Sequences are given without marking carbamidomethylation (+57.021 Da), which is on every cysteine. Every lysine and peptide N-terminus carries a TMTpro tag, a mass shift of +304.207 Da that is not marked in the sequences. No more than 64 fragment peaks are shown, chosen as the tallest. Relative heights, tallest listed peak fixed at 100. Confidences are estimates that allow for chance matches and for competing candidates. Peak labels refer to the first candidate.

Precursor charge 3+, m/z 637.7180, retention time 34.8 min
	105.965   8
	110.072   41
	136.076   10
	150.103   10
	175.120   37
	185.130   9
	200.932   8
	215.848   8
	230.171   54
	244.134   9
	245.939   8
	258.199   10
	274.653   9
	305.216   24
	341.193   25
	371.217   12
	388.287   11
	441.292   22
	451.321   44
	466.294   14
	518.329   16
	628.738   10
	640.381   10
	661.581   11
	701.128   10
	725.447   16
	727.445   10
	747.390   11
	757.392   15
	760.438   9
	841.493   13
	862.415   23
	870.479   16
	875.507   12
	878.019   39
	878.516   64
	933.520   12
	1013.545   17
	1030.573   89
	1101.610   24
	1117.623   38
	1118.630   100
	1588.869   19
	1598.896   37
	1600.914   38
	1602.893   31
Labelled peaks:
ion	m/z
y10	1030.573
y1	175.120
tag ion	305.216
b3^2+	441.292
y10-NH3	1013.545
b5^2+	518.329
y9	933.520
Possible identities: {"SGKPGPFLLSGSR": "almost certain, 99%"}
Mods: only the fixed ones
Elemental formula: C74[13C]14H145N19[15N]4O23
Theoretical neutral mass: 1910.1235 Da
Matched intensity: 20%
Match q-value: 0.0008
Protein match: Platelet-activating factor acetylhydrolase IB subunit beta (Pafah1b1, P63005)
Taxon: Mus musculus
Observed mass: 1910.132 Da
Stretches of unproven order: S1-K3, P6-S12

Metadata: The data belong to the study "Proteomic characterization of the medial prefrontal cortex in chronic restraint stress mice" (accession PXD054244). Sample from Mus musculus. Medial prefrontal cortex lysed in SDS buffer with protease inhibitors, reduced with DTT, alkylated with iodoacetamide, acetone precipitated, digested, TMT labelled; LC-MS/MS on Orbitrap Fusion Lumos. The sample: material: medial prefrontal cortex. Digestion enzyme: trypsin. Spectrometer: Orbitrap Fusion Lumos.